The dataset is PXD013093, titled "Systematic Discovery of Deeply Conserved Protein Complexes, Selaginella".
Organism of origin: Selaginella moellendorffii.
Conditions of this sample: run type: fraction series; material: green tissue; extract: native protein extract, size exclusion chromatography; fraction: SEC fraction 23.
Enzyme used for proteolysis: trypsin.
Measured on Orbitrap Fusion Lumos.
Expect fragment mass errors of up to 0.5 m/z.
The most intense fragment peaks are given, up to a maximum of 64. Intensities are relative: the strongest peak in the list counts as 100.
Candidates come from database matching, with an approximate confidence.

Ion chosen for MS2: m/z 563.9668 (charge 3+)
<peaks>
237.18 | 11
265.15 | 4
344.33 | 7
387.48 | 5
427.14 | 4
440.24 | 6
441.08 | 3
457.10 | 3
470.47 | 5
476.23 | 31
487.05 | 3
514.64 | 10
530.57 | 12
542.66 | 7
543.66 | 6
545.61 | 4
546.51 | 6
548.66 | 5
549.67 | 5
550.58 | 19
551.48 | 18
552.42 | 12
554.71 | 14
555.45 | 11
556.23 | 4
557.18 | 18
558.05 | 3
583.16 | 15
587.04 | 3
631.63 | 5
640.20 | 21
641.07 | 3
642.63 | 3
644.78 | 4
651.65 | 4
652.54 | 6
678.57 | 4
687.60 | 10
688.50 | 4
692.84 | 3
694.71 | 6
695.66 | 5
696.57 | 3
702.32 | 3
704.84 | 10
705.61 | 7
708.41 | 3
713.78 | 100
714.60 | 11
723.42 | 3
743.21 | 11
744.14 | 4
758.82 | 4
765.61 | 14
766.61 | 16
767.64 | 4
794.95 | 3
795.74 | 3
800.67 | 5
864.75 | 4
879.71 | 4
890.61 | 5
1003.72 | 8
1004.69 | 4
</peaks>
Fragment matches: 387.48 = y3 | 550.58 = y4 | 687.60 = y5 | 800.67 = y6 | 514.64 = y9 2+ | 583.16 = y10 2+ | 640.20 = y11 2+ | 713.78 = y12 2+ | 476.23 = y12 3+ | 530.57 = y13 3+ | 265.15 = b2 | 890.61 = b8 | 1003.72 = b9 | 652.54 = b11 2+ | 237.18 = a2 | 688.50 = y5 M+1 | 1004.69 = b9 M+1
Best hit: TYFNHGGILHYVLR [very high]
Calculated mass: 1688.8787 Da
Precursor mass error: -0.1 ppm
Share of listed intensity explained: 48%
Cleavages seen: 9 of 13
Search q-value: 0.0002